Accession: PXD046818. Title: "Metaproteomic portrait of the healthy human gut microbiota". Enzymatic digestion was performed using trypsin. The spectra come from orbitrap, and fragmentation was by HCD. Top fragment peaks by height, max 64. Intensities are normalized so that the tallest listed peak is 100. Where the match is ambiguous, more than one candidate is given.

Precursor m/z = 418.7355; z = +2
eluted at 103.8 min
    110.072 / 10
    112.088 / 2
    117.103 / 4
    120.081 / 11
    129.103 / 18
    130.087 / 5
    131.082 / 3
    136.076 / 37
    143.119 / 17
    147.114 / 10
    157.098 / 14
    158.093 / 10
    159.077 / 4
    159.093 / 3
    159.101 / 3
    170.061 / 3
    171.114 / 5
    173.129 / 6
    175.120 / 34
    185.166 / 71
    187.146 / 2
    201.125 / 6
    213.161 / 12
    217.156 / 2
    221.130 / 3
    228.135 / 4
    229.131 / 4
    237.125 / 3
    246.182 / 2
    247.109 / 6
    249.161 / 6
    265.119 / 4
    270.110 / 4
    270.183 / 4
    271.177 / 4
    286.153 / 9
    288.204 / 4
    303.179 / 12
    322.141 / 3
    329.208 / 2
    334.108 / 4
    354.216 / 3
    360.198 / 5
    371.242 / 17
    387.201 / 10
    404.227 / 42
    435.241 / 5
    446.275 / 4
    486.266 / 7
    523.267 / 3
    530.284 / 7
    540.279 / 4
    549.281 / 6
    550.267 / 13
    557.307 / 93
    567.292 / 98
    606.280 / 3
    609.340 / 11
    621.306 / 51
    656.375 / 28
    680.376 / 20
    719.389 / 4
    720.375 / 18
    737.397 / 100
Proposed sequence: VGIYTGAR 99%
Modified residues: none; Chemical formula: C37H61N11O11; Mass error: +1.5 ppm; Share of listed intensity explained: 55%; Bond coverage: 6 of 7; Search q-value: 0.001; Precursor neutral mass: 835.456 Da; Order not fixed by the main ion series: G6-A7
Explained peaks:
- y1 +R, 175.120
- y3 +GA, 303.179
- y4 +T, 404.227
- y5 +Y, 567.292
- y6 +I, 680.376
- y7 +G, 737.397
- b2 +VG, 157.098
- b3 +I, 270.183
- y1-NH3, 158.093
- y2-NH3, 229.131
- y3-NH3, 286.153
- y4-NH3, 387.201
- y5-H2O, 549.281
- y5-NH3, 550.267
- y7-H2O, 719.389
- y7-NH3, 720.375
- y7-H2O(2+), 360.198
- a2, 129.103
- int. TG-CO, 131.082
- int. GI-CO, 143.119
- int. TG, 159.077
- int. GI, 171.114
- int. YT-CO, 237.125
- int. YT-H2O, 247.109
- int. YT, 265.119
- int. YTG, 322.141
- imm(R-NH3), 112.088
- imm(Y), 136.076